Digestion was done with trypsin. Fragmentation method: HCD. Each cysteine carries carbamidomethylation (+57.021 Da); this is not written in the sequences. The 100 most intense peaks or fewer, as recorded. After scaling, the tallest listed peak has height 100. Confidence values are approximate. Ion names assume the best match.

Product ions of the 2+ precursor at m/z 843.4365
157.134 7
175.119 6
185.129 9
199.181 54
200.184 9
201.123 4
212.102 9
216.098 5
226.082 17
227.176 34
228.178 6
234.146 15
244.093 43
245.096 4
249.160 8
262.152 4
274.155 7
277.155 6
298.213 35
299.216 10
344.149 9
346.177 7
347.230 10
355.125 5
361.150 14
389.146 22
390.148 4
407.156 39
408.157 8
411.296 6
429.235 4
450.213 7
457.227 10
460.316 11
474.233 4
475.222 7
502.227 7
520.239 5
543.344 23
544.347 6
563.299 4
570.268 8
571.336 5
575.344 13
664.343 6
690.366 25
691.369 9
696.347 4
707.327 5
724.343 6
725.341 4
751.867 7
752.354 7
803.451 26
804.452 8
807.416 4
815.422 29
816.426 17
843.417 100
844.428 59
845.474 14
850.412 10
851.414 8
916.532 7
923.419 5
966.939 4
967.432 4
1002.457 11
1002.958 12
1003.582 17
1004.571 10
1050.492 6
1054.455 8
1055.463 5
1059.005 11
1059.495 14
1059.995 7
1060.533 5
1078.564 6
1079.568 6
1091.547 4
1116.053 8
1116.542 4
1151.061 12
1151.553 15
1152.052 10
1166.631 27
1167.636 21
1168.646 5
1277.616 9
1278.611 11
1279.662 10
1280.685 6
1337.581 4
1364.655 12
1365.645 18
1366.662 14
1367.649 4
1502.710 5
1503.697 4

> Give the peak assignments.
y2 +SK = 234.146; y3 +I = 347.230; y4 +I = 460.316; y5 +D = 575.344; y6 +N[Deamidated] = 690.366; y7 +L = 803.451; y8 +I = 916.532; y10 +YS = 1166.631; b2 +EN = 244.093; b3 +Y = 407.156; b4 +I = 520.239; b2-H2O = 226.082; b3-H2O = 389.146; b4-H2O = 502.227; a2 = 216.098; internal-SILN[Deamidated] = 429.235; internal-ILN[Deamidated]D = 457.227; b2 M+1 = 245.096; b3-H2O M+1 = 390.148; b3 M+1 = 408.157; y6 M+1 = 691.369; y7 M+1 = 804.452; y10 M+1 = 1167.636; y10 M+2 = 1168.646

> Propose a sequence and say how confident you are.
ENYIYSILN[Deamidated]DIISK
Confidence: 0.99

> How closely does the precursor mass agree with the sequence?
The calculated value is m/z 843.4353, and the resulting error is +1.5 ppm.

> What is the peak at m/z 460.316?
Ion y4 is the peak at m/z 460.316: the last 4 residues (IISK), charge 1+.

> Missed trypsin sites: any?
None present.